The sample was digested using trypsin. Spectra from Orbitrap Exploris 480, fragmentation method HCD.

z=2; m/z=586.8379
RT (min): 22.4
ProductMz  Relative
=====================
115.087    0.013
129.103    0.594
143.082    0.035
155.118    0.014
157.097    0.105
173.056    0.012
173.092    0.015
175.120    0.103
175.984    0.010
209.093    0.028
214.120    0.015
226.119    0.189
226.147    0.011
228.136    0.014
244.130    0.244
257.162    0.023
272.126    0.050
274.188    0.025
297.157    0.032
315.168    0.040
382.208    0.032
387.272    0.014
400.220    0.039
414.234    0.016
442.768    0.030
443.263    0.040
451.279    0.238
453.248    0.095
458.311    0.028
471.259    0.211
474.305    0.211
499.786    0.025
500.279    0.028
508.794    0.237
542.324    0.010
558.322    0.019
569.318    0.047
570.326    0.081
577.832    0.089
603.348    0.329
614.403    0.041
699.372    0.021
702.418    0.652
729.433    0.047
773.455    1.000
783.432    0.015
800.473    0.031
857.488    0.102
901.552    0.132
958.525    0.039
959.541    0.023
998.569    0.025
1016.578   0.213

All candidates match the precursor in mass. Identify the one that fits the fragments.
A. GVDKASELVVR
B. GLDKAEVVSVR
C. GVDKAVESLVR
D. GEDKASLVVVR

C: GVDKAVESLVR.

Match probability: 0.99
Fragment ions: a2 at 129.10 | b2 at 157.10 | y1 at 175.12 | a3 at 244.13 | y2-NH3 at 257.16 | b3 at 272.13 | y2 at 274.19 | internal DKA at 315.17 | b4-H2O at 382.21 | y3 at 387.27 | b4 at 400.22 | internal VDKA at 414.23 | y8-NH3²⁺ at 442.77 | a5 at 443.26 | y8²⁺ at 451.28 | b5-H2O at 453.25 | b5 at 471.26 | y4 at 474.31 | b10²⁺ at 499.79 | y9-NH3²⁺ at 500.28 | y9²⁺ at 508.79 | y10²⁺ at 558.32 | b6 at 570.33 | prec-H2O²⁺ at 577.83 | y5 at 603.35 | b7 at 699.37 | y6 at 702.42 | y7 at 773.46 | y8 at 901.55 | y9 at 1016.58